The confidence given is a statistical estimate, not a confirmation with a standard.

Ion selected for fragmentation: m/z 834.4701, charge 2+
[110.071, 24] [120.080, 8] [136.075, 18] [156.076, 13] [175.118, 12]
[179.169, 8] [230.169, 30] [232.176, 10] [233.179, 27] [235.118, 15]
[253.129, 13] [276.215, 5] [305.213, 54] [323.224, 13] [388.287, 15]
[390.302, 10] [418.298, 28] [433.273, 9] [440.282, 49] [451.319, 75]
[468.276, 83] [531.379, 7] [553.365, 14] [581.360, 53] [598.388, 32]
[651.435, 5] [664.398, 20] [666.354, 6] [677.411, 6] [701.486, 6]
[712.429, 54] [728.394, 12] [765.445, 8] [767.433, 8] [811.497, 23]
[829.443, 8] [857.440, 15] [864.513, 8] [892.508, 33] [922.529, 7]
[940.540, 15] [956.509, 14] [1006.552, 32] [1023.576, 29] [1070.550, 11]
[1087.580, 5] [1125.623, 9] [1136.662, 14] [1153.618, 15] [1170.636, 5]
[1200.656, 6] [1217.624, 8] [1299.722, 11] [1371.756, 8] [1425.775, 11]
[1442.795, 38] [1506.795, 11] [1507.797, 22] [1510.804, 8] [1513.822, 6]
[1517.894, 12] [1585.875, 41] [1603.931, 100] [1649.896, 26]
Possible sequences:
1. (tmtpro)-YLM(ox)EVNFK(tmtpro) (99%)
Chemical formula: C65[13C]14H124N12[15N]4O20S | Calculated mass: 1666.9250 Da | Mass error: +0.4 ppm | Bonds covered: 7 of 7 | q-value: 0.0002 | Protein: Interferon-induced very large GTPase 1 (Gvin1, Q80SU7) | Residues whose order the peaks leave open: none
Annotation:
  451.319 y1+
  598.388 y2+
  712.429 y3+
  811.497 y4+
  940.540 y5+
  1087.580 y6+
  1200.656 y7+
  468.276 b1+
  581.360 b2+
  728.394 b3+
  857.440 b4+
  956.509 b5+
  1070.550 b6+
  1217.624 b7+
  922.529 y5-H2O+
  1023.576 y6-CH4SO+
  1136.662 y7-CH4SO+
  664.398 b3-CH4SO+
  892.508 b5-CH4SO+
  1006.552 b6-CH4SO+
  1153.618 b7-CH4SO+
  440.282 a1+
  553.365 a2+
  829.443 a4+
  120.080 imm(F)
  136.075 imm(Y)
  305.213 tag ion

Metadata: Species of origin: Mus musculus. Recorded for this sample: strain: C57BL/6J; genotype: wild type; mixed in run: ages 6, 15, 24 and 30 months. Proteins were proteolysed with trypsin. Spectra were acquired on Orbitrap Fusion Lumos.